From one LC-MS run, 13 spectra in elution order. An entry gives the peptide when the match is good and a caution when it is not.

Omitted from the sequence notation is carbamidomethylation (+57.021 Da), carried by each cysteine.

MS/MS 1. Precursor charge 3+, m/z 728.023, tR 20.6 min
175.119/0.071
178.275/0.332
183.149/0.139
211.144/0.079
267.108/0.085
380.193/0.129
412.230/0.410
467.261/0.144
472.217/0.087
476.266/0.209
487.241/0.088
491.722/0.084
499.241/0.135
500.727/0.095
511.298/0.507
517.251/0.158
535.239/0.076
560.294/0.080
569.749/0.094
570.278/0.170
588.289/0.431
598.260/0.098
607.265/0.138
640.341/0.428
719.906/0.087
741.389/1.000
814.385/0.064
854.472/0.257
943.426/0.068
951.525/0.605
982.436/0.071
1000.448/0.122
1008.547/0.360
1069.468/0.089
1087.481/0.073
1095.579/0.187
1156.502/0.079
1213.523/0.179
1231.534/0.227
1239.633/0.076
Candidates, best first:
#1 EHLHAPEEGSSGPLTEVGT(-h2o)PR, fairly high
Elemental formula: C93H144N28O33 | Matched intensity: 91% | Bond coverage: 16 of 20 | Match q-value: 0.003 | Taxon: Saccharomyces cerevisiae
Peak annotations:
175.119/0.071 (y1)
178.275/0.332 (unknown)
183.149/0.139 (int PL-CO)
211.144/0.079 (int PL)
267.108/0.085 (b2)
380.193/0.129 (b3)
412.230/0.410 (y4)
467.261/0.144 (y9-H2O²⁺)
472.217/0.087 (b8²⁺)
476.266/0.209 (y9²⁺)
487.241/0.088 (unknown)
491.722/0.084 (b9-H2O²⁺)
499.241/0.135 (b4-H2O)
500.727/0.095 (b9²⁺)
511.298/0.507 (y5)
517.251/0.158 (b4)
535.239/0.076 (b10-H2O²⁺)
560.294/0.080 (a5)
569.749/0.094 (unknown)
570.278/0.170 (b5-H2O)
588.289/0.431 (b5)
598.260/0.098 (unknown)
607.265/0.138 (b12-H2O²⁺)
640.341/0.428 (y6)
719.906/0.087 (unknown)
741.389/1.000 (y7)
814.385/0.064 (b7)
854.472/0.257 (y8)
943.426/0.068 (b8)
951.525/0.605 (y9)
982.436/0.071 (b9-H2O)
1000.448/0.122 (b9)
1008.547/0.360 (y10)
1069.468/0.089 (b10-H2O)
1087.481/0.073 (b10)
1095.579/0.187 (y11)
1156.502/0.079 (b11-H2O)
1213.523/0.179 (b12-H2O)
1231.534/0.227 (b12)
1239.633/0.076 (y13)

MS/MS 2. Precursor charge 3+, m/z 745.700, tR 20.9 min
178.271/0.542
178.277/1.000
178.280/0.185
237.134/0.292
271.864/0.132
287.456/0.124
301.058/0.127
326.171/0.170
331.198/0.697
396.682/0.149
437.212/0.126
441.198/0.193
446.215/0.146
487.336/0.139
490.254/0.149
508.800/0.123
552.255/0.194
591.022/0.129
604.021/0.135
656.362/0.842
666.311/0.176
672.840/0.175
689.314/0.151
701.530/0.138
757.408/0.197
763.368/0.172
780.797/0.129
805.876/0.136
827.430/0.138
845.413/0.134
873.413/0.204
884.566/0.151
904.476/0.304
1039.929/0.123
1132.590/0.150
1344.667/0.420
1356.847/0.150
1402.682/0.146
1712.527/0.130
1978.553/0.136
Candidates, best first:
#1 VHM(ox)HNKQPDLDFTPVEPSK, medium
#2 VHMH(ox)NKQPDLDFTPVEPSK, very low
Taxon: Saccharomyces cerevisiae
Peak annotations (first sequence):
178.271/0.542 (unknown)
178.277/1.000 (unknown)
178.280/0.185 (unknown)
237.134/0.292 (b2)
271.864/0.132 (unknown)
287.456/0.124 (unknown)
301.058/0.127 (unknown)
326.171/0.170 (int PDL)
331.198/0.697 (y3)
396.682/0.149 (unknown)
437.212/0.126 (b7-H2O²⁺)
441.198/0.193 (int PDLD)
446.215/0.146 (b7²⁺)
487.336/0.139 (unknown)
490.254/0.149 (unknown)
508.800/0.123 (unknown)
552.255/0.194 (b9²⁺)
591.022/0.129 (unknown)
604.021/0.135 (unknown)
656.362/0.842 (y6)
666.311/0.176 (b11²⁺)
672.840/0.175 (y12²⁺)
689.314/0.151 (int PDLDFT)
701.530/0.138 (unknown)
757.408/0.197 (y7)
763.368/0.172 (b6)
780.797/0.129 (unknown)
805.876/0.136 (unknown)
827.430/0.138 (b7-CH4SO)
845.413/0.134 (unknown)
873.413/0.204 (b7-H2O)
884.566/0.151 (unknown)
904.476/0.304 (y8)
1039.929/0.123 (unknown)
1132.590/0.150 (y10)
1344.667/0.420 (y12)
1356.847/0.150 (unknown)
1402.682/0.146 (unknown)
1712.527/0.130 (unknown)
1978.553/0.136 (unknown)

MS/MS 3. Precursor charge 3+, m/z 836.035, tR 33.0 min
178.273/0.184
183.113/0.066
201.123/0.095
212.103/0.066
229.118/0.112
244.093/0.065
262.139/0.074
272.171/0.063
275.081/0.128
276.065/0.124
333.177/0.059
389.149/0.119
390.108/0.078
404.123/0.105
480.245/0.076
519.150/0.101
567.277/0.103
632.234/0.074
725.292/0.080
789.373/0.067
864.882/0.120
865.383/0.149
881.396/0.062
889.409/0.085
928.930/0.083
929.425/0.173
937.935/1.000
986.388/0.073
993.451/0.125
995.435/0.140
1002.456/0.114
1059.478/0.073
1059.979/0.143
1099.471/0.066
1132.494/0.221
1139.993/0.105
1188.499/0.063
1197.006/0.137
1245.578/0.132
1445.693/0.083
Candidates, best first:
#1 IDCNEPNSMSLIH(ox)NRCS(-h2o)FADK, fairly high
Elemental formula: C102H160N32O36S3 | Matched intensity: 74% | Bond coverage: 12 of 20 | Taxon: Saccharomyces cerevisiae
Peak annotations:
178.273/0.184 (unknown)
183.113/0.066 (unknown)
201.123/0.095 (a2)
212.103/0.066 (int PN)
229.118/0.112 (b2)
244.093/0.065 (int NE)
262.139/0.074 (y2)
272.171/0.063 (unknown)
275.081/0.128 (int CN)
276.065/0.124 (int DC)
333.177/0.059 (y3)
389.149/0.119 (b3)
390.108/0.078 (int DCN)
404.123/0.105 (int CNE)
480.245/0.076 (y4)
519.150/0.101 (int DCNE)
567.277/0.103 (unknown)
632.234/0.074 (b5)
725.292/0.080 (unknown)
789.373/0.067 (unknown)
864.882/0.120 (unknown)
865.383/0.149 (unknown)
881.396/0.062 (unknown)
889.409/0.085 (y15²⁺)
928.930/0.083 (y16-H2O²⁺)
929.425/0.173 (y16-NH3²⁺)
937.935/1.000 (y16²⁺)
986.388/0.073 (unknown)
993.451/0.125 (y17-H2O²⁺)
995.435/0.140 (unknown)
1002.456/0.114 (y17²⁺)
1059.478/0.073 (y18²⁺)
1059.979/0.143 (y18²⁺ M+1)
1099.471/0.066 (unknown)
1132.494/0.221 (y9)
1139.993/0.105 (unknown)
1188.499/0.063 (y20-NH3²⁺)
1197.006/0.137 (y20²⁺)
1245.578/0.132 (y10)
1445.693/0.083 (y12)

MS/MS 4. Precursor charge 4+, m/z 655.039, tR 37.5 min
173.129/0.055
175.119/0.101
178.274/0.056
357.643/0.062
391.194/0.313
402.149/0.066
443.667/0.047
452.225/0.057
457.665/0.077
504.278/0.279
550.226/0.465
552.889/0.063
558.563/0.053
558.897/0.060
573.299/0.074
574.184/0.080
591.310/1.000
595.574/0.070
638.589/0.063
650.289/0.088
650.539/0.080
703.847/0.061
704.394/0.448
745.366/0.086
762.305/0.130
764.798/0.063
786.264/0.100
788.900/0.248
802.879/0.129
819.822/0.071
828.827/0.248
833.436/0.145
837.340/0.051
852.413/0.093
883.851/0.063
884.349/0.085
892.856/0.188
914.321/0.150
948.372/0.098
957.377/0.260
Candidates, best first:
#1 DRYDPDQVDDREQQELSLSER with an aluminium ion in place of three protons (+23.958 Da) (unlocalised), fairly high
Taxon: Saccharomyces cerevisiae
Peak annotations:
173.129/0.055 (unknown)
175.119/0.101 (y1)
178.274/0.056 (unknown)
357.643/0.062 (unknown)
391.194/0.313 (y3)
402.149/0.066 (unknown)
443.667/0.047 (unknown)
452.225/0.057 (unknown)
457.665/0.077 (b7²⁺)
504.278/0.279 (y4)
550.226/0.465 (b4)
552.889/0.063 (b13³⁺)
558.563/0.053 (unknown)
558.897/0.060 (unknown)
573.299/0.074 (y5-H2O)
574.184/0.080 (unknown)
591.310/1.000 (y5)
595.574/0.070 (b14³⁺)
638.589/0.063 (b15³⁺)
650.289/0.088 (unknown)
650.539/0.080 (parent-H2O⁴⁺)
703.847/0.061 (unknown)
704.394/0.448 (y6)
745.366/0.086 (y12²⁺)
762.305/0.130 (unknown)
764.798/0.063 (b12²⁺)
786.264/0.100 (b6)
788.900/0.248 (unknown)
802.879/0.129 (y13²⁺)
819.822/0.071 (b13-H2O²⁺)
828.827/0.248 (b13²⁺)
833.436/0.145 (y7)
837.340/0.051 (unknown)
852.413/0.093 (y14²⁺)
883.851/0.063 (b14-H2O²⁺)
884.349/0.085 (b14-NH3²⁺)
892.856/0.188 (b14²⁺)
914.321/0.150 (b7)
948.372/0.098 (b15-H2O²⁺)
957.377/0.260 (b15²⁺)

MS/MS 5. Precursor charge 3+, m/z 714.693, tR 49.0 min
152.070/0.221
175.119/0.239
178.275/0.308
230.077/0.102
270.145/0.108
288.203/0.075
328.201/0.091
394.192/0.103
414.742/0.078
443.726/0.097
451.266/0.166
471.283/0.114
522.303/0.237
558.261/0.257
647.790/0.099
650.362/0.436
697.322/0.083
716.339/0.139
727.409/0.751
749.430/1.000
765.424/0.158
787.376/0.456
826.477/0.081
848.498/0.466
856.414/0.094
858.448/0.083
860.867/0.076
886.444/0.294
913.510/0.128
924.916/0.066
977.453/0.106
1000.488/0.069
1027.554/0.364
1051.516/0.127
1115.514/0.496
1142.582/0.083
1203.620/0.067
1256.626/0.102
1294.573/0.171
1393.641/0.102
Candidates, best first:
#1 RPVM(diox)SEAVNDYVVQAYIR, very low
Peak annotations:
152.070/0.221 (unknown)
175.119/0.239 (y1)
178.275/0.308 (unknown)
230.077/0.102 (unknown)
270.145/0.108 (unknown)
288.203/0.075 (y2)
328.201/0.091 (unknown)
394.192/0.103 (unknown)
414.742/0.078 (unknown)
443.726/0.097 (unknown)
451.266/0.166 (y3)
471.283/0.114 (unknown)
522.303/0.237 (y4)
558.261/0.257 (unknown)
647.790/0.099 (b11²⁺)
650.362/0.436 (y5)
697.322/0.083 (b12²⁺)
716.339/0.139 (unknown)
727.409/0.751 (unknown)
749.430/1.000 (y6)
765.424/0.158 (unknown)
787.376/0.456 (unknown)
826.477/0.081 (unknown)
848.498/0.466 (y7)
856.414/0.094 (unknown)
858.448/0.083 (unknown)
860.867/0.076 (unknown)
886.444/0.294 (unknown)
913.510/0.128 (unknown)
924.916/0.066 (unknown)
977.453/0.106 (unknown)
1000.488/0.069 (unknown)
1027.554/0.364 (unknown)
1051.516/0.127 (unknown)
1115.514/0.496 (unknown)
1142.582/0.083 (unknown)
1203.620/0.067 (unknown)
1256.626/0.102 (unknown)
1294.573/0.171 (b11)
1393.641/0.102 (b12)

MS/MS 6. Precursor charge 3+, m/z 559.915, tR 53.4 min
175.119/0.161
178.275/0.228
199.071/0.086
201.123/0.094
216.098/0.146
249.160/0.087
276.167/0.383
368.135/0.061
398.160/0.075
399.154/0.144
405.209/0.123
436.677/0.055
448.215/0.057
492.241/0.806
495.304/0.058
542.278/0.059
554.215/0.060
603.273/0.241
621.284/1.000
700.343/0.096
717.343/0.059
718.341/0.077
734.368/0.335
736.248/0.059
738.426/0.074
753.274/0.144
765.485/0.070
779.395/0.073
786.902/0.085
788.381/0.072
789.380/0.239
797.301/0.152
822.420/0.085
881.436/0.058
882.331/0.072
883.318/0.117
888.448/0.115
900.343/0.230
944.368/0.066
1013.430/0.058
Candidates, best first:
#1 TNSNLNEFLESETR with an aluminium ion in place of three protons (+23.958 Da) (unlocalised), fairly high
Taxon: Saccharomyces cerevisiae
Peak annotations:
175.119/0.161 (y1)
178.275/0.228 (unknown)
199.071/0.086 (b2-NH3)
201.123/0.094 (unknown)
216.098/0.146 (b2)
249.160/0.087 (unknown)
276.167/0.383 (y2)
368.135/0.061 (unknown)
398.160/0.075 (unknown)
399.154/0.144 (unknown)
405.209/0.123 (y3)
436.677/0.055 (unknown)
448.215/0.057 (unknown)
492.241/0.806 (y4)
495.304/0.058 (unknown)
542.278/0.059 (unknown)
554.215/0.060 (unknown)
603.273/0.241 (y5-H2O)
621.284/1.000 (y5)
700.343/0.096 (unknown)
717.343/0.059 (y6-NH3)
718.341/0.077 (unknown)
734.368/0.335 (y6)
736.248/0.059 (unknown)
738.426/0.074 (unknown)
753.274/0.144 (unknown)
765.485/0.070 (unknown)
779.395/0.073 (unknown)
786.902/0.085 (unknown)
788.381/0.072 (unknown)
789.380/0.239 (unknown)
797.301/0.152 (b7)
822.420/0.085 (unknown)
881.436/0.058 (y7)
882.331/0.072 (unknown)
883.318/0.117 (unknown)
888.448/0.115 (unknown)
900.343/0.230 (unknown)
944.368/0.066 (b8)
1013.430/0.058 (unknown)

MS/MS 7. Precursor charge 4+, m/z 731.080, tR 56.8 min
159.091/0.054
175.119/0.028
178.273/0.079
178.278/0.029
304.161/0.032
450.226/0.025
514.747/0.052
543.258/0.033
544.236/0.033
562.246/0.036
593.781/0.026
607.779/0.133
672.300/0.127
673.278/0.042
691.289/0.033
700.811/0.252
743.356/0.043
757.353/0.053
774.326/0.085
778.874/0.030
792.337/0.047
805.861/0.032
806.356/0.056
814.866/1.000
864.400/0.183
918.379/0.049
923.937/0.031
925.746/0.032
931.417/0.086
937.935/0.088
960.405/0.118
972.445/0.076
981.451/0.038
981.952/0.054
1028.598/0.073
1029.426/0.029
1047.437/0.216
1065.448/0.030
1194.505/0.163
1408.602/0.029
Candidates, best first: unknown

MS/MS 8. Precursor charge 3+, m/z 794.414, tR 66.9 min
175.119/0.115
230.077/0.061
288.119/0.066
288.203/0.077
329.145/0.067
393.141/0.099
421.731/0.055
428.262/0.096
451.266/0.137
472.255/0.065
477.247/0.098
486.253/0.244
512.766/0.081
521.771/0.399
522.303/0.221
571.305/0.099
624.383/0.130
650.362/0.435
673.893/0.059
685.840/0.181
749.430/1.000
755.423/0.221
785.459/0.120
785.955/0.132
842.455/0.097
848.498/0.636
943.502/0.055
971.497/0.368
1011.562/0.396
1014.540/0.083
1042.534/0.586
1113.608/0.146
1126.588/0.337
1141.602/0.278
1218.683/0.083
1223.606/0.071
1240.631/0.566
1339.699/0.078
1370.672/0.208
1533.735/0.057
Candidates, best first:
#1 TK(ac)RPVMSEAVNDYVVQAYIR, fairly high
#2 (ac)-TKRPVMSEAVNDYVVQAYIR, very low
Elemental formula: C105H169N29O32S | Matched intensity: 94% | Bond coverage: 16 of 19 | Taxon: Saccharomyces cerevisiae
Peak annotations (first sequence):
175.119/0.115 (y1)
230.077/0.061 (int ND)
288.119/0.066 (int SEA)
288.203/0.077 (y2)
329.145/0.067 (int VND)
393.141/0.099 (int NDY)
421.731/0.055 (b7²⁺)
428.262/0.096 (b3)
451.266/0.137 (y3)
472.255/0.065 (unknown)
477.247/0.098 (b8-H2O²⁺)
486.253/0.244 (b8²⁺)
512.766/0.081 (b9-H2O²⁺)
521.771/0.399 (b9²⁺)
522.303/0.221 (y4)
571.305/0.099 (b10²⁺)
624.383/0.130 (b5)
650.362/0.435 (y5)
673.893/0.059 (unknown)
685.840/0.181 (b12²⁺)
749.430/1.000 (y6)
755.423/0.221 (b6)
785.459/0.120 (unknown)
785.955/0.132 (unknown)
842.455/0.097 (b7)
848.498/0.636 (y7)
943.502/0.055 (a8)
971.497/0.368 (b8)
1011.562/0.396 (y8)
1014.540/0.083 (a9)
1042.534/0.586 (b9)
1113.608/0.146 (a10)
1126.588/0.337 (y9)
1141.602/0.278 (b10)
1218.683/0.083 (unknown)
1223.606/0.071 (y10-NH3)
1240.631/0.566 (y10)
1339.699/0.078 (y11)
1370.672/0.208 (b12)
1533.735/0.057 (b13)

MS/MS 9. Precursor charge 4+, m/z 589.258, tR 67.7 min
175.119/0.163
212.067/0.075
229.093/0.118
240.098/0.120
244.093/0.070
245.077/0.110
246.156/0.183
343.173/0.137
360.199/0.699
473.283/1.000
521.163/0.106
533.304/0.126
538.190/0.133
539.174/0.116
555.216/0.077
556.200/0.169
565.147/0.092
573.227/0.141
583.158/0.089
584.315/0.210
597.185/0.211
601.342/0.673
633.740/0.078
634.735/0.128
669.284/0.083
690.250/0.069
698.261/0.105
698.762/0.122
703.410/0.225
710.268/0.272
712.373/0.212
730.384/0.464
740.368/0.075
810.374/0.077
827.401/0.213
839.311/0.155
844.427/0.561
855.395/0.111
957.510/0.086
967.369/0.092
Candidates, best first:
#1 NNGESAIEQGEDEINEQLNAR with an aluminium ion in place of three protons (+23.958 Da); the site is not settled, fairly high
Taxon: Saccharomyces cerevisiae
Peak annotations:
175.119/0.163 (y1)
212.067/0.075 (b2-NH3)
229.093/0.118 (b2)
240.098/0.120 (unknown)
244.093/0.070 (int NE)
245.077/0.110 (int ED)
246.156/0.183 (y2)
343.173/0.137 (y3-NH3)
360.199/0.699 (y3)
473.283/1.000 (y4)
521.163/0.106 (unknown)
533.304/0.126 (unknown)
538.190/0.133 (unknown)
539.174/0.116 (unknown)
555.216/0.077 (unknown)
556.200/0.169 (unknown)
565.147/0.092 (unknown)
573.227/0.141 (unknown)
583.158/0.089 (unknown)
584.315/0.210 (y5-NH3)
597.185/0.211 (b6)
601.342/0.673 (y5)
633.740/0.078 (unknown)
634.735/0.128 (unknown)
669.284/0.083 (unknown)
690.250/0.069 (unknown)
698.261/0.105 (unknown)
698.762/0.122 (unknown)
703.410/0.225 (unknown)
710.268/0.272 (b7)
712.373/0.212 (y6-H2O)
730.384/0.464 (y6)
740.368/0.075 (unknown)
810.374/0.077 (unknown)
827.401/0.213 (y7-NH3)
839.311/0.155 (b8)
844.427/0.561 (y7)
855.395/0.111 (unknown)
957.510/0.086 (y8)
967.369/0.092 (b9)

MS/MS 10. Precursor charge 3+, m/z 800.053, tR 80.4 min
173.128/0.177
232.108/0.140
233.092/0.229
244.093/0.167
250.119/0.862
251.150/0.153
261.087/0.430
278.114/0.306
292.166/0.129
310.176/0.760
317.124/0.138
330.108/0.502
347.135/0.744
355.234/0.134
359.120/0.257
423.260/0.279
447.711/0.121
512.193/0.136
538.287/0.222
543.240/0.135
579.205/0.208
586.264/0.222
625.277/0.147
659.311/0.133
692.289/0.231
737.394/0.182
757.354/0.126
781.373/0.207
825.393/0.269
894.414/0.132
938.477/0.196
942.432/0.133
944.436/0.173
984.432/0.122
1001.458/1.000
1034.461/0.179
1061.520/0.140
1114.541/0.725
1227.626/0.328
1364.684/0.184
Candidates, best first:
#1 NYS(-h2o)LTVNMEHLIGYNEDIYK, low
#2 NYSLT(-h2o)VNMEHLIGYNEDIYK, very low
#3 NYSLTVNME(-h2o)HLIGYNEDIYK, very low
Taxon: Saccharomyces cerevisiae
Peak annotations (first sequence):
173.128/0.177 (unknown)
232.108/0.140 (unknown)
233.092/0.229 (int YS(-h2o))
244.093/0.167 (int NE)
250.119/0.862 (a2)
251.150/0.153 (int HL)
261.087/0.430 (b2-NH3)
278.114/0.306 (b2)
292.166/0.129 (y2-H2O)
310.176/0.760 (y2)
317.124/0.138 (unknown)
330.108/0.502 (b3-NH3)
347.135/0.744 (b3)
355.234/0.134 (unknown)
359.120/0.257 (int NED)
423.260/0.279 (y3)
447.711/0.121 (unknown)
512.193/0.136 (int NMEH)
538.287/0.222 (y4)
543.240/0.135 (unknown)
579.205/0.208 (unknown)
586.264/0.222 (b10²⁺)
625.277/0.147 (unknown)
659.311/0.133 (unknown)
692.289/0.231 (unknown)
737.394/0.182 (unknown)
757.354/0.126 (b7-NH3)
781.373/0.207 (y6)
825.393/0.269 (unknown)
894.414/0.132 (unknown)
938.477/0.196 (unknown)
942.432/0.133 (unknown)
944.436/0.173 (y7)
984.432/0.122 (y8-NH3)
1001.458/1.000 (y8)
1034.461/0.179 (b9)
1061.520/0.140 (unknown)
1114.541/0.725 (y9)
1227.626/0.328 (y10)
1364.684/0.184 (y11)

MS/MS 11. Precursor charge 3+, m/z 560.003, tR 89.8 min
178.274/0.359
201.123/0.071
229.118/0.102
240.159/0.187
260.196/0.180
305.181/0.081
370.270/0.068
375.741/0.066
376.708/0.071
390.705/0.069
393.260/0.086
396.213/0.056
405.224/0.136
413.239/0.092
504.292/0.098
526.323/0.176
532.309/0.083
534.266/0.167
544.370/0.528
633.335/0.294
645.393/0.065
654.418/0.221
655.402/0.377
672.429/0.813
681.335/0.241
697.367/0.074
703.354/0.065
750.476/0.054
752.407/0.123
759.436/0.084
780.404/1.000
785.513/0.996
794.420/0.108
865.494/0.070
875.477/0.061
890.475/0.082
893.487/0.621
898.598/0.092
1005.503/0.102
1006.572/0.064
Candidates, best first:
#1 YYSLPRLIK(ac)LEIK, very low
Peak annotations:
178.274/0.359 (unknown)
201.123/0.071 (int SL)
229.118/0.102 (unknown)
240.159/0.187 (unknown)
260.196/0.180 (y2)
305.181/0.081 (unknown)
370.270/0.068 (unknown)
375.741/0.066 (unknown)
376.708/0.071 (unknown)
390.705/0.069 (b6²⁺)
393.260/0.086 (y6²⁺)
396.213/0.056 (unknown)
405.224/0.136 (unknown)
413.239/0.092 (int K(ac)LE)
504.292/0.098 (unknown)
526.323/0.176 (int IK(ac)LE)
532.309/0.083 (unknown)
534.266/0.167 (unknown)
544.370/0.528 (unknown)
633.335/0.294 (unknown)
645.393/0.065 (unknown)
654.418/0.221 (y5-H2O)
655.402/0.377 (y5-NH3)
672.429/0.813 (y5)
681.335/0.241 (unknown)
697.367/0.074 (unknown)
703.354/0.065 (unknown)
750.476/0.054 (unknown)
752.407/0.123 (a6)
759.436/0.084 (unknown)
780.404/1.000 (b6)
785.513/0.996 (y6)
794.420/0.108 (unknown)
865.494/0.070 (a7)
875.477/0.061 (b7-H2O)
890.475/0.082 (unknown)
893.487/0.621 (b7)
898.598/0.092 (y7)
1005.503/0.102 (unknown)
1006.572/0.064 (b8)

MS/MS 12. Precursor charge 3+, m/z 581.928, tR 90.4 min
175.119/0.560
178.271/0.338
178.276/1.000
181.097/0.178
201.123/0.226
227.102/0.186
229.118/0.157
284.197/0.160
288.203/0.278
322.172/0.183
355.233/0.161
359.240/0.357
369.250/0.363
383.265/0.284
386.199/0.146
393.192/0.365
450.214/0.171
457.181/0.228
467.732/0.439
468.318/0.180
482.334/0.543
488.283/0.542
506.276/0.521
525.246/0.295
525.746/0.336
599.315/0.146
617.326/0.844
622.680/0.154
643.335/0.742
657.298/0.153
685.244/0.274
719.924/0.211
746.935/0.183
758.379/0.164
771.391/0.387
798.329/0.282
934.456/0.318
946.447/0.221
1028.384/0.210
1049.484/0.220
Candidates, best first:
#1 LADM(ox)VDIDDVEEALR with an aluminium ion in place of three protons (+23.958 Da) (unlocalised), fairly high
Taxon: Saccharomyces cerevisiae
Peak annotations:
175.119/0.560 (y1)
178.271/0.338 (unknown)
178.276/1.000 (unknown)
181.097/0.178 (unknown)
201.123/0.226 (unknown)
227.102/0.186 (unknown)
229.118/0.157 (unknown)
284.197/0.160 (unknown)
288.203/0.278 (y2)
322.172/0.183 (unknown)
355.233/0.161 (unknown)
359.240/0.357 (y3)
369.250/0.363 (unknown)
383.265/0.284 (unknown)
386.199/0.146 (unknown)
393.192/0.365 (unknown)
450.214/0.171 (unknown)
457.181/0.228 (unknown)
467.732/0.439 (unknown)
468.318/0.180 (unknown)
482.334/0.543 (unknown)
488.283/0.542 (y4)
506.276/0.521 (unknown)
525.246/0.295 (unknown)
525.746/0.336 (unknown)
599.315/0.146 (y5-H2O)
617.326/0.844 (y5)
622.680/0.154 (unknown)
643.335/0.742 (unknown)
657.298/0.153 (unknown)
685.244/0.274 (b6)
719.924/0.211 (unknown)
746.935/0.183 (unknown)
758.379/0.164 (unknown)
771.391/0.387 (unknown)
798.329/0.282 (b7)
934.456/0.318 (unknown)
946.447/0.221 (y8)
1028.384/0.210 (b9)
1049.484/0.220 (unknown)

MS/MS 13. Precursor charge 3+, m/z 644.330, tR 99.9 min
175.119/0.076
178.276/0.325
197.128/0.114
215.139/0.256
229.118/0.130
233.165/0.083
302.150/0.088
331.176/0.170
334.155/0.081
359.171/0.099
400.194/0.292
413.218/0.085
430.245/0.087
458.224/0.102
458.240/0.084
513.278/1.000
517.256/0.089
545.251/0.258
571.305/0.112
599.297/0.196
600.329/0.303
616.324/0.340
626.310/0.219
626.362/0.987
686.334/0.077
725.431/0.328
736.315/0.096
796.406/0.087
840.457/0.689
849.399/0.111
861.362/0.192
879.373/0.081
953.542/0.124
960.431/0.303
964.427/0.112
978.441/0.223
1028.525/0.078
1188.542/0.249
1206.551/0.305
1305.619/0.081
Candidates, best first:
#1 EIDYKDDVLDVILN(-nh3)QR, low
#2 EIDYKDDVLDVILNQ(-nh3)R, very low
Peak annotations (first sequence):
175.119/0.076 (y1)
178.276/0.325 (unknown)
197.128/0.114 (unknown)
215.139/0.256 (a2)
229.118/0.130 (int ID)
233.165/0.083 (unknown)
302.150/0.088 (unknown)
331.176/0.170 (unknown)
334.155/0.081 (unknown)
359.171/0.099 (unknown)
400.194/0.292 (y3)
413.218/0.085 (unknown)
430.245/0.087 (unknown)
458.224/0.102 (int KDDV)
458.240/0.084 (unknown)
513.278/1.000 (y4)
517.256/0.089 (unknown)
545.251/0.258 (unknown)
571.305/0.112 (unknown)
599.297/0.196 (unknown)
600.329/0.303 (unknown)
616.324/0.340 (unknown)
626.310/0.219 (unknown)
626.362/0.987 (y5)
686.334/0.077 (unknown)
725.431/0.328 (y6)
736.315/0.096 (unknown)
796.406/0.087 (unknown)
840.457/0.689 (y7)
849.399/0.111 (unknown)
861.362/0.192 (b7-H2O)
879.373/0.081 (b7)
953.542/0.124 (y8)
960.431/0.303 (b8-H2O)
964.427/0.112 (unknown)
978.441/0.223 (b8)
1028.525/0.078 (unknown)
1188.542/0.249 (b10-H2O)
1206.551/0.305 (b10)
1305.619/0.081 (b11)

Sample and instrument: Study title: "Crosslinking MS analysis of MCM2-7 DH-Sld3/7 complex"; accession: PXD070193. Species: Saccharomyces cerevisiae. Conditions of this sample: run type: fraction series; material: purified MCM2-7 double hexamer-Sld3/Sld7 protein complex; treatment: BS3 crosslinking; dose: 5 mM BS3; extract: tryptic peptides, size exclusion enriched crosslinked peptides; fraction: SEC fraction 9. Protein cleavage by trypsin. The instrument used was Orbitrap Fusion Lumos.